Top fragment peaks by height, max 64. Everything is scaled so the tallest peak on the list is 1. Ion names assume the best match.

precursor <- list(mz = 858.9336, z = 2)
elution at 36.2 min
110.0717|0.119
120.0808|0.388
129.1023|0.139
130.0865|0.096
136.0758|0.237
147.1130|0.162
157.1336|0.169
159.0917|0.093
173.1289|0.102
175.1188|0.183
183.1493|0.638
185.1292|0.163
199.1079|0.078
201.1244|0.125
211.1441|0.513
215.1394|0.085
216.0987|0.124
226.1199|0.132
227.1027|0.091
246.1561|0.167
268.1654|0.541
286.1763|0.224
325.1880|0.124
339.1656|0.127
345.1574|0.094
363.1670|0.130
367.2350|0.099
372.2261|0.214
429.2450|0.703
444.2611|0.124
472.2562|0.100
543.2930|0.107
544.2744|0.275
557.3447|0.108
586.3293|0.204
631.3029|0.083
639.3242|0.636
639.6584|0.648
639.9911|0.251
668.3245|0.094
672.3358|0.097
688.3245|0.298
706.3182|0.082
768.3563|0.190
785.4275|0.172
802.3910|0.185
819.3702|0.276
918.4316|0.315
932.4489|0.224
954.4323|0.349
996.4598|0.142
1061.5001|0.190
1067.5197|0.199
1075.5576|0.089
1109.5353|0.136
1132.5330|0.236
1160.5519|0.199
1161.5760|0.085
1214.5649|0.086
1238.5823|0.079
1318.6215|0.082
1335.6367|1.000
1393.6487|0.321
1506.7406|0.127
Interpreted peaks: immonium F at 120.0808, y1-18 at 129.1023, y1-17 at 130.0865, y1 at 147.1130, a2 at 183.1493, b2 at 211.1441, internal PLG at 268.1654, internal PLGG at 325.1880, y3 at 372.2261, y4 at 429.2450, internal PLGGF at 472.2562, internal PLGGFA at 543.2930, y5 at 544.2744, y6 at 631.3029, y7 at 688.3245, b8 at 785.4275, y16(2+) at 802.3910, y8 at 819.3702, y9 at 932.4489, y10 at 1061.5001, y11 at 1132.5330, y13-18 at 1318.6215, y14 at 1393.6487, y15 at 1506.7406
Proposed sequence: LPLGGFAELMGSN[+0.9840]GPQK, 0.98
Formula: C76H121N19O24S | Calculated monoisotopic mass: 1715.8553 Da | Precursor mass error: -1.5 ppm | Cleavages seen: 13 of 16 | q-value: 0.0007 | Source protein: NEDD4-like E3 ubiquitin-protein ligase WWP1 (WWP1, Q9H0M0) | Location: 856-872 | Observed mass: 1715.853 Da | Stretches of unproven order: G4-F6, P15-Q16

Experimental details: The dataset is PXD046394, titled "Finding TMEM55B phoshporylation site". Source organism: Homo sapiens. Experimental condition: strain: U2OS; material: cells; genotype: TMEM55B wild type-GFP expression (adenovirus); extract: GFP pull-down, gel band, chymotrypsin digest. Peptides were fragmented with HCD and the spectra were recorded on Orbitrap Fusion Lumos.